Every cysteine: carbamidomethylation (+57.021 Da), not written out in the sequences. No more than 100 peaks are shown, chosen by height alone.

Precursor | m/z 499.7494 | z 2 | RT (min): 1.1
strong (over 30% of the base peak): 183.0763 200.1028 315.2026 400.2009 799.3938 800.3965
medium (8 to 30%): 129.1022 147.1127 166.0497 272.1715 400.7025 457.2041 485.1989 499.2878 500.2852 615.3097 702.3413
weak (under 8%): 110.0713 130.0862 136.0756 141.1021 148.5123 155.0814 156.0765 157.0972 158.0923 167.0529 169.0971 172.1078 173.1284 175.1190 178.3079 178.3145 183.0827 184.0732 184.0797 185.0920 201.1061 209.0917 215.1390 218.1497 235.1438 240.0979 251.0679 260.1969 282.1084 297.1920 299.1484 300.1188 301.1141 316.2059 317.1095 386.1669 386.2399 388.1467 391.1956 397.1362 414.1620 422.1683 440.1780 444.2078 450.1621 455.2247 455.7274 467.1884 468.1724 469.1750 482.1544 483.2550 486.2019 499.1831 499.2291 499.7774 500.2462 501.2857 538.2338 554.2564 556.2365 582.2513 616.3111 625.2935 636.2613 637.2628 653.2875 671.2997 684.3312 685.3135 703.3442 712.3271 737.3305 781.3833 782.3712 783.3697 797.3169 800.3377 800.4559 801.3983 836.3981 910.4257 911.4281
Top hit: AQPSDNAPAK
ID confidence: confident
Other possibilities: none
Modifications: none
Calculated monoisotopic mass: 997.4829 Da
Precursor mass error: +1.4 ppm
Intensity explained: 71%
Source protein: Myc box-dependent-interacting protein 1 (BIN1, O00499)
Species: Homo sapiens
Neutral mass: 997.484 Da
Explained peaks: 147.1127 y1+, 218.1497 y2+, 315.2026 y3+, 386.2399 y4+, 615.3097 y6+, 702.3413 y7+, 799.3938 y8+, 400.2009 y8++, 200.1028 b2+, 129.1022 y1-H2O+, 130.0862 y1-NH3+, 297.1920 y3-H2O+, 483.2550 y5-NH3+, 684.3312 y7-H2O+, 685.3135 y7-NH3+, 781.3833 y8-H2O+, 782.3712 y8-NH3+, 391.1956 y8-H2O++, 910.4257 y9-NH3+, 455.2247 y9-H2O++, 183.0763 b2-NH3+, 172.1078 a2+, 141.1021 internal AP-CO, 157.0972 internal PS-CO, 169.0971 internal AP, 185.0920 internal PS, 282.1084 internal PSD-H2O, 300.1188 internal PSD, 301.1141 internal DNA, 317.1095 internal SDN, 388.1467 internal SDNA, 414.1620 internal PSDN, 485.1989 internal PSDNA, 582.2513 internal PSDNAP, 184.0797 b2-NH3+ iso1, 201.1061 b2+ iso1, 316.2059 y3+ iso1, 400.7025 y8++ iso1, 455.7274 y9-H2O++ iso1, 486.2019 internal PSDNA iso1, 616.3111 y6+ iso1, 703.3442 y7+ iso1, 783.3697 y8-NH3+ iso1, 800.3965 y8+ iso1, 801.3983 y8+ iso2, 911.4281 y9-NH3+ iso1

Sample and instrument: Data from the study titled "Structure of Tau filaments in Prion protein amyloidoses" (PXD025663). Organism of origin: Homo sapiens. Sample details: material: frontal cortex; clinical group: Alzheimer disease; extract: sarkosyl-insoluble Tau fraction. Protein cleavage by trypsin. These are HCD spectra acquired on Orbitrap Fusion Lumos.